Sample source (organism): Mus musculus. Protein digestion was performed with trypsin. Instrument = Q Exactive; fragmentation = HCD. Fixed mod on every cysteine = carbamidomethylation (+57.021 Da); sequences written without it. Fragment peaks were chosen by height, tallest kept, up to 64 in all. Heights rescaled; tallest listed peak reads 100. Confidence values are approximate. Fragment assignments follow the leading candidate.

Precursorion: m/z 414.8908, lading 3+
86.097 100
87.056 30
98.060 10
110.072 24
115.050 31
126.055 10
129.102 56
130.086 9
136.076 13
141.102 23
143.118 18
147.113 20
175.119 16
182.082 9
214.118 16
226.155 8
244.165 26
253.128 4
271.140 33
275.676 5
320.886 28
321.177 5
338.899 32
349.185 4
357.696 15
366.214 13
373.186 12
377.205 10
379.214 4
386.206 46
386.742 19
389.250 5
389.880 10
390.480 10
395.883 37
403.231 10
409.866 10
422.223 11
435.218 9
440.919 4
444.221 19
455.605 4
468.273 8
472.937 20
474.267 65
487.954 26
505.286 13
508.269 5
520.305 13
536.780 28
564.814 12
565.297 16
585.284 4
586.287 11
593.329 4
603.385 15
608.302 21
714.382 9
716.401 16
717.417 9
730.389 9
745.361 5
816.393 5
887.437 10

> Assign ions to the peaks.
immonium L/I 86.097 | immonium N 87.056 | immonium H 110.072 | y1-18 129.102 | y1-17 130.086 | immonium Y 136.076 | y1 147.113 | y2-18 226.155 | y2 244.165 | y6^2 373.186 | y8-18^2 435.218 | y8^2 444.221 | y9^2 565.297 | y5 608.302 | y6 745.361 | y7 816.393 | y8 887.437

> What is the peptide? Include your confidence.
LK(gg)AAHSYNPK
P(correct): 0.99
Lower-ranked matches: none close

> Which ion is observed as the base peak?
Ion immonium L/I is the peak at m/z 86.097: the immonium ion of leucine or isoleucine.

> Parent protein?
YTH domain-containing family protein 1 (Ythdf1, P59326), residues 371 to 380.

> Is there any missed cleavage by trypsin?
None.